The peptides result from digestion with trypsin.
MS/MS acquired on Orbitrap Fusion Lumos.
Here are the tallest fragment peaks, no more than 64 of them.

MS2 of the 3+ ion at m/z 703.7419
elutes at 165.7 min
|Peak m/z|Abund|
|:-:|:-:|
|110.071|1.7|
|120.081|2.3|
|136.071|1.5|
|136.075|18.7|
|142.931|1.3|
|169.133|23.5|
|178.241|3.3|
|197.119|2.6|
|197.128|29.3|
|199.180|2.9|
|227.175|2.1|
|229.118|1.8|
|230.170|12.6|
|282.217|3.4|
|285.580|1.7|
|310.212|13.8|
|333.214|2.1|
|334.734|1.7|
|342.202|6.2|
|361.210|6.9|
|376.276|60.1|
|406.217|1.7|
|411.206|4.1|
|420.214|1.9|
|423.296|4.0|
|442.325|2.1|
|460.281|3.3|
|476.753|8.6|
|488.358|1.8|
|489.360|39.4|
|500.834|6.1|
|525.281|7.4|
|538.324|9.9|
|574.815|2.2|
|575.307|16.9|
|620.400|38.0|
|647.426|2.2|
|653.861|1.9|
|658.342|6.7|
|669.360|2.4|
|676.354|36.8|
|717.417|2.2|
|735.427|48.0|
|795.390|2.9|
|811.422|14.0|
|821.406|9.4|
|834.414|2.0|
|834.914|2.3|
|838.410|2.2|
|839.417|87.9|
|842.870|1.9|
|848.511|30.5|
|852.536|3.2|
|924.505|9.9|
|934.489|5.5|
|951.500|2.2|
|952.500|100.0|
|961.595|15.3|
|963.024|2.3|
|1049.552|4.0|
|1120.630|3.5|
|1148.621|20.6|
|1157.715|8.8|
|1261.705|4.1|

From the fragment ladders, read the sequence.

Precursor: m/z 703.7419; charge: 3+; neutral mass: 2108.204 Da.

y ladder (C-terminus first), start = water + proton (19.018):
y1 376.276: +357.258 = K(+229.16)
y2 489.360: +113.084 = L/I
y3 620.400: +131.040 = M
y4 735.427: +115.027 = D
y5 848.511: +113.084 = L/I
y6 961.595: +113.084 = L/I
y8 1157.715: +196.120 = a mass that would fit P + V
Subtract the last y ion from the whole peptide (MH+): 951.50 = a gap, left open

b ions in order from the N-terminus, measured from a proton (1.007):
b1 361.210: +360.203 = M with the terminal +229.16
b2 460.281: +99.071 = V
b3 575.307: +115.026 = D
b4 676.354: +101.047 = T
b5 839.417: +163.063 = Y
b6 952.500: +113.083 = L/I
b7 1049.552: +97.052 = P
b8 1148.621: +99.069 = V
b9 1261.705: +113.084 = L/I

The peptide comes out as [TMT6plex]-MVDTYLPVILDMIK[TMT6plex], calculated mass 2108.203 Da. The masses do not tell L from I, so that choice is not read from the ladders.

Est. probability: 99%
What each peak is: 136.075 (Y immonium) | 169.133 (PV-CO internal) | 197.128 (PV internal) | 199.180 (IL-CO internal) | 227.175 (IL internal) | 229.118 (LD internal) | 230.170 (cleaved tag) | 310.212 (LPV internal) | 333.214 (a1) | 342.202 (ILD internal) | 361.210 (b1) | 376.276 (y1) | 423.296 (LPVI internal) | 460.281 (b2) | 489.360 (y2) | 538.324 (PVILD internal) | 575.307 (b3) | 620.400 (y3) | 658.342 (b4-H2O) | 669.360 (PVILDM internal) | 676.354 (b4) | 717.417 (y4-H2O) | 735.427 (y4) | 811.422 (a5) | 821.406 (b5-H2O) | 839.417 (b5) | 848.511 (y5) | 924.505 (a6) | 934.489 (b6-H2O) | 952.500 (b6) | 961.595 (y6) | 1049.552 (b7) | 1120.630 (a8) | 1148.621 (b8) | 1157.715 (y8) | 1261.705 (b9)